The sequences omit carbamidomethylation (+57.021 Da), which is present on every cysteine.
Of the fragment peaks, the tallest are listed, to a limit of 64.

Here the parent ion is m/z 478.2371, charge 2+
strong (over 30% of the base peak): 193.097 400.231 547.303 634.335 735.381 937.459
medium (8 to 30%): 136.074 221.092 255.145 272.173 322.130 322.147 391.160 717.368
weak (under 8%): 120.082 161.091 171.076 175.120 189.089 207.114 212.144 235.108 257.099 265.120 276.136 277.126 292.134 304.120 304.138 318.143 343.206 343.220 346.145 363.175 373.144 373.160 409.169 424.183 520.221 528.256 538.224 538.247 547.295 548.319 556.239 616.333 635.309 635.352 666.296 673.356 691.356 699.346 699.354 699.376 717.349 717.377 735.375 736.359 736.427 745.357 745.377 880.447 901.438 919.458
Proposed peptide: GYTSFGAPR, 0.99
Mods: none; Molecular formula: C43H62N12O13; Precursor error: +3.9 ppm; Explained intensity: 49%; Order taken from the database: G1-Y2
Peak annotations: 120.082 is imm F, 136.074 is imm Y, 175.120 is y1, 193.097 is a2, 207.114 is internal SF-CO, 221.092 is b2, 235.108 is internal SF, 255.145 is y2-NH3, 265.120 is internal YT, 272.173 is y2, 276.136 is internal FGA, 343.206 is y3, 391.160 is b4-H2O, 400.231 is y4, 409.169 is b4, 538.224 is b5-H2O, 547.295 is y5, 556.239 is b5, 634.335 is y6, 666.296 is b7-H2O, 717.368 is y7-H2O, 735.375 is y7, 880.447 is y8-H2O

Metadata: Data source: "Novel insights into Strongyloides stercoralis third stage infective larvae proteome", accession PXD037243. Derived from Strongyloides stercoralis. Experimental condition: material: infective third-stage larvae (iL3); time: 3 days agar plate culture; extract: RapiGest SF in TEAB lysate, tryptic digest. Protease: trypsin. Which instrument? TripleTOF 5600.